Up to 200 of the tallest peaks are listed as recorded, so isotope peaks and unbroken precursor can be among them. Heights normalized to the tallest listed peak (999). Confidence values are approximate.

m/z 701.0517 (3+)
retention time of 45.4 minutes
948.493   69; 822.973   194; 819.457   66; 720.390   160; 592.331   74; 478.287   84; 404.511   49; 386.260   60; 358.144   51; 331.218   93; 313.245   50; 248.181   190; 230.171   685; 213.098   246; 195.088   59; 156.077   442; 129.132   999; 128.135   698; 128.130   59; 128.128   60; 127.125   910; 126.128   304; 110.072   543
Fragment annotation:
y1: 156.08
y2: 213.10
b1: 331.22
b2: 478.29
b3: 592.33
b4: 720.39
b5: 819.46
b6: 948.49
b10^2: 822.97
y2-H2O: 195.09
internal PEM: 358.14
imm H: 110.07
whole tag: 230.17
reporter ion: 126.13
reporter ion: 127.13
reporter ion: 128.13
reporter ion: 128.13
reporter ion: 128.14
reporter ion: 129.13
Candidate: [TMT6plex]-TFNQVEIK[TMT6plex]PEMIGH
Estimated confidence: 0.99
Mods: a TMT 6/10/11-plex tag on the N-terminus and a TMT 6/10/11-plex tag on K8 | Monoisotopic mass: 2100.1443 Da | Mass error: -5.3 ppm | Explained intensity: 94% | Cleavages seen: 9 of 13 | Neutral mass: 2100.133 Da | Residues whose order the peaks leave open: I7-E10, M11-I12

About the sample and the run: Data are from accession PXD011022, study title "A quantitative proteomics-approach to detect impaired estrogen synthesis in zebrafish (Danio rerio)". The sample originates from Danio rerio. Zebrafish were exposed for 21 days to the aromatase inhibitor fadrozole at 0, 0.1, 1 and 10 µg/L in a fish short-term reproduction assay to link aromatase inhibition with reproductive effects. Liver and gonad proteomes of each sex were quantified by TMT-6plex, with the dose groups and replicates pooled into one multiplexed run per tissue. Digestion enzyme: trypsin. Spectra were acquired on Q Exactive.